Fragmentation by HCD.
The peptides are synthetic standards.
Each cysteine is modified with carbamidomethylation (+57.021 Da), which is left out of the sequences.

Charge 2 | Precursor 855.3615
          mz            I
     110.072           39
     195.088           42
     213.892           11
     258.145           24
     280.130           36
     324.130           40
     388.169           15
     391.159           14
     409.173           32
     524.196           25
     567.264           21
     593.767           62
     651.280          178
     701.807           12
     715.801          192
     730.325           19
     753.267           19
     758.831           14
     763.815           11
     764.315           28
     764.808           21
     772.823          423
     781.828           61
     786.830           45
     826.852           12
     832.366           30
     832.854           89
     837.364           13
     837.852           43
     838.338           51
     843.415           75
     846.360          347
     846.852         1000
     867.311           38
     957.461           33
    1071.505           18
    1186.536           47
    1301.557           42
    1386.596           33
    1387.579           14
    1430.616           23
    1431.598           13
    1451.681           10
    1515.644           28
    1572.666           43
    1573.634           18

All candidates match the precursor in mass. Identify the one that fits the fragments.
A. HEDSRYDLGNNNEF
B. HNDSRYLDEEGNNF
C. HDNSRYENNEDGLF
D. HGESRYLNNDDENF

D: HGESRYLNNDDENF.

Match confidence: 99%
Annotation:
- 280.130: y2+
- 409.173: y3+
- 524.196: y4+
- 753.267: y6+
- 867.311: y7+
- 1386.596: y11+
- 1515.644: y12+
- 1572.666: y13+
- 786.830: y13++
- 195.088: b2+
- 324.130: b3+
- 567.264: b5+
- 730.325: b6+
- 843.415: b7+
- 957.461: b8+
- 1071.505: b9+
- 1186.536: b10+
- 593.767: b10++
- 1301.557: b11+
- 651.280: b11++
- 1430.616: b12+
- 715.801: b12++
- 772.823: b13++
- 391.159: y3-H2O+
- 763.815: b13-H2O++
- 764.315: b13-NH3++
- 846.360: prec-H2O++
- 846.852: prec-NH3++
- 110.072: imm H